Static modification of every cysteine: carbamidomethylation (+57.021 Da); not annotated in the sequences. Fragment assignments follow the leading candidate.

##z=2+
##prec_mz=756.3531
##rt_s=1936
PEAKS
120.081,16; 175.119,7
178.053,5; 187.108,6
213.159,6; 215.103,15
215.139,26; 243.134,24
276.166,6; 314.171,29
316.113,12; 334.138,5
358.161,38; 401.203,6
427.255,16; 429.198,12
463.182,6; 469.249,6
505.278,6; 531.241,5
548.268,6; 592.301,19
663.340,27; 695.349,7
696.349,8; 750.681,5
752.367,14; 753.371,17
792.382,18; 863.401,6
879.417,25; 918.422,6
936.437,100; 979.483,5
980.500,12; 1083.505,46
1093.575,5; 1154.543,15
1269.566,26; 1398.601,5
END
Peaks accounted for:
y1 +R	175.119
y2 +T	276.166
y4 +TQ	505.278
y5 +S	592.301
y6 +A	663.340
y7 +E	792.382
y8 +S	879.417
y9 +G	936.437
y10 +F	1083.505
y11 +A	1154.543
y12 +D	1269.566
y13 +E	1398.601
b2 +IE	243.134
b3 +D	358.161
b4 +A	429.198
y9-H2O	918.422
a2	215.139
a4	401.203
internal EDA	316.113
internal DAF	334.138
internal EDAF	463.182
immonium F	120.081
Candidate: IEDAFGSEASTQTR (secure)
Modifications: none | Calculated mass: 1510.6900 Da | Mass error: +1.1 ppm | Intensity explained: 72% | Bond coverage: 12 of 13 | Taxon: Amycolatopsis mediterranei | Neutral mass: 1510.692 Da | Order not fixed by the main ion series: T11-Q12

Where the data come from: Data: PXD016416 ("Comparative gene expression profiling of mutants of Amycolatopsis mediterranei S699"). Source organism: Amycolatopsis mediterranei S699. Experimental condition: material: cells. Proteins were digested with trypsin. Run on Q Exactive.